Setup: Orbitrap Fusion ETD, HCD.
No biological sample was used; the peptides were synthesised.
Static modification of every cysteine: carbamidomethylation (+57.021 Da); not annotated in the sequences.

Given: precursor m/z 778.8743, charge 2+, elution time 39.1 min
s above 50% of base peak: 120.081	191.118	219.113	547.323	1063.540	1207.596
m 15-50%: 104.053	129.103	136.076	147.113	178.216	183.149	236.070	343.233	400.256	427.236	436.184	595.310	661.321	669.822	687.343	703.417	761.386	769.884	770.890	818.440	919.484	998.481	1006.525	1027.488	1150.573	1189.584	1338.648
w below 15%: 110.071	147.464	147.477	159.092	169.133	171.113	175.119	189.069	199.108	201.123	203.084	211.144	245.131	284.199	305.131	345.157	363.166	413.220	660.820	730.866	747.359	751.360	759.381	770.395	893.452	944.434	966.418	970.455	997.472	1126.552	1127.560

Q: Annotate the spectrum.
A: 104.053 -> M immonium, 120.081 -> F immonium, 129.103 -> y1-H2O, 147.113 -> y1, 189.069 -> int(MG), 191.118 -> a2, 203.084 -> int(AM), 219.113 -> b2, 343.233 -> y3, 400.256 -> y4, 547.323 -> y5, 660.820 -> y14-H2O 2+, 661.321 -> y14-H2O 2+ M+1, 669.822 -> y14 2+, 703.417 -> y7, 818.440 -> y8, 919.484 -> y9, 1006.525 -> y10, 1063.540 -> y11, 1150.573 -> y12, 1189.584 -> y13-H2O, 1207.596 -> y13, 1338.648 -> y14

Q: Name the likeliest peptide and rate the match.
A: FAMGSGSTDGVFGPVK (confident)

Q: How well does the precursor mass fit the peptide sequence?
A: m/z (calc) = 778.8743; error = 0.0 ppm.